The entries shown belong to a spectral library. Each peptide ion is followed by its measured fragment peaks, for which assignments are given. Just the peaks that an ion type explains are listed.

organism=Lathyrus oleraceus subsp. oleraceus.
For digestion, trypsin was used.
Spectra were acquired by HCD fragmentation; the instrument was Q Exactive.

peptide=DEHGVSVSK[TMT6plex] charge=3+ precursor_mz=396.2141
1. 463.308/1.00 (y2)
2. 376.275/0.64 (y1)
3. 110.072/0.48 (imm. H)
4. 439.157/0.31 (b4)
5. 230.170/0.29 (whole tag)
6. 382.135/0.28 (b3)
7. 195.088/0.19 (int. HG)
8. 607.248/0.19 (b6-H2O)
9. 364.125/0.13 (b3-H2O)
10. 510.231/0.12 (a5)
11. 249.098/0.11 (int. EH-H2O)
12. 538.225/0.10 (b5)
13. 267.109/0.10 (int. EH)
14. 411.163/0.06 (a4)
15. 625.258/0.06 (b6)
16. 294.156/0.05 (int. HGV)
17. 324.130/0.05 (int. EHG)
18. 217.082/0.04 (a2)
19. 421.147/0.04 (b4-H2O)
20. 381.189/0.04 (int. HGVS)
21. 167.093/0.03 (int. HG-CO)
22. 232.157/0.03 (y2^2)
23. 306.119/0.03 (int. EHG-H2O)
24. 244.129/0.03 (int. GVS)
Confidence: almost certain, 99%

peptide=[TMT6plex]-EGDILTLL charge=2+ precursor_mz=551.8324
1. 531.261/1.00 (b3)
2. 644.344/0.34 (b4)
3. 187.144/0.13 (int. LT-CO)
4. 840.465/0.12 (b6-H2O)
5. 757.430/0.11 (b5)
6. 230.170/0.06 (whole tag)
7. 245.185/0.05 (y2)
8. 616.348/0.05 (a4)
9. 359.212/0.04 (b1)
10. 729.435/0.03 (a5)
11. 416.233/0.03 (b2)
12. 132.102/0.03 (y1)
13. 331.217/0.03 (a1)
14. 215.139/0.03 (int. LT)
15. 197.128/0.02 (int. LT-H2O)
16. 858.475/0.02 (b6)
17. 830.477/0.01 (a6)
Confidence: almost certain, 99%